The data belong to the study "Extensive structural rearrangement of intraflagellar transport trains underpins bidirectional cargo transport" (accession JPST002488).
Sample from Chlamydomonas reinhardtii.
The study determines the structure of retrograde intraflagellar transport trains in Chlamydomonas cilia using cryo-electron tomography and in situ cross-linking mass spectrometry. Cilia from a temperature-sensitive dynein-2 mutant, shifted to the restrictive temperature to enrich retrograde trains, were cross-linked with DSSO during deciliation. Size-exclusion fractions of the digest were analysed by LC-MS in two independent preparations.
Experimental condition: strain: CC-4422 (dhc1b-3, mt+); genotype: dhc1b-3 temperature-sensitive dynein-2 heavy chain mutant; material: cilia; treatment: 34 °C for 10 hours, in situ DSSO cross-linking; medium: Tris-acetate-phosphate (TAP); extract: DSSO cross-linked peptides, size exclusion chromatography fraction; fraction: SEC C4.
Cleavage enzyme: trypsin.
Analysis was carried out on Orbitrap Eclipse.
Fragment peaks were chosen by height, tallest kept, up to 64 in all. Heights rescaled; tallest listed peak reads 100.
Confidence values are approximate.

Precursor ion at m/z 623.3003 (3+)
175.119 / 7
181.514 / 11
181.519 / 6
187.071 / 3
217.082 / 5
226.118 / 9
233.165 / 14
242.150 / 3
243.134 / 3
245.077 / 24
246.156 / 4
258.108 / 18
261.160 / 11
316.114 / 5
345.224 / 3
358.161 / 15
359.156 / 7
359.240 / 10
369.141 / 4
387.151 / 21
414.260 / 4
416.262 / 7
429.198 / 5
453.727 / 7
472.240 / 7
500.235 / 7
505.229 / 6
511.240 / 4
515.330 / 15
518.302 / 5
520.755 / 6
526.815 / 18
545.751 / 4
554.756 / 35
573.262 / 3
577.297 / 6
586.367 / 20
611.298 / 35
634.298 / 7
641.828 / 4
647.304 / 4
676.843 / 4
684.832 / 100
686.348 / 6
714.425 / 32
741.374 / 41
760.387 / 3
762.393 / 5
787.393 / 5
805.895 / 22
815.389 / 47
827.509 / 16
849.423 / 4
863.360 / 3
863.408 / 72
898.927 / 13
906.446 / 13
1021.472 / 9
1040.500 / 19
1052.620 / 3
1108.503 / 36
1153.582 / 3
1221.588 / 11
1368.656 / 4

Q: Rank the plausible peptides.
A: AADEIFISDGSKC(+57.02)DIAR
Confidence: confident
Alternative assignments: none in contention

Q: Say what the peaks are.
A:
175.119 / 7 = y1
181.514 / 11 = ?
181.519 / 6 = ?
187.071 / 3 = internal-AD
217.082 / 5 = internal-DE-CO
226.118 / 9 = ?
233.165 / 14 = internal-IF-CO
242.150 / 3 = ?
243.134 / 3 = internal-EI
245.077 / 24 = internal-DE
246.156 / 4 = y2
258.108 / 18 = b3
261.160 / 11 = internal-IF
316.114 / 5 = internal-ADE
345.224 / 3 = ?
358.161 / 15 = internal-DEI
359.156 / 7 = a4
359.240 / 10 = y3
369.141 / 4 = b4-H2O
387.151 / 21 = b4
414.260 / 4 = ?
416.262 / 7 = ?
429.198 / 5 = internal-ADEI
453.727 / 7 = y8++
472.240 / 7 = a5
500.235 / 7 = b5
505.229 / 6 = internal-DEIF
511.240 / 4 = y9++
515.330 / 15 = ?
518.302 / 5 = ?
520.755 / 6 = ?
526.815 / 18 = ?
545.751 / 4 = y10-H2O++
554.756 / 35 = y10++
573.262 / 3 = ?
577.297 / 6 = ?
586.367 / 20 = ?
611.298 / 35 = y11++
634.298 / 7 = y5
641.828 / 4 = ?
647.304 / 4 = b6
676.843 / 4 = ?
684.832 / 100 = y12++
686.348 / 6 = ?
714.425 / 32 = ?
741.374 / 41 = y13++
760.387 / 3 = b7
762.393 / 5 = y6
787.393 / 5 = ?
805.895 / 22 = y14++
815.389 / 47 = ?
827.509 / 16 = ?
849.423 / 4 = y7
863.360 / 3 = ?
863.408 / 72 = y15++
898.927 / 13 = y16++
906.446 / 13 = y8
1021.472 / 9 = y9
1040.500 / 19 = ?
1052.620 / 3 = ?
1108.503 / 36 = y10
1153.582 / 3 = ?
1221.588 / 11 = y11
1368.656 / 4 = y12
Probable second peptide in the scan: SAREELEPQIQAVAVAR/3 at m/z 623.01, with y3 345.224, y4 416.262, y5 515.330, b5 573.262, y6 586.367, b6 686.348, y7 714.425, b7 815.389, y8 827.509, b9 1040.500, y10 1052.620, b10 1153.582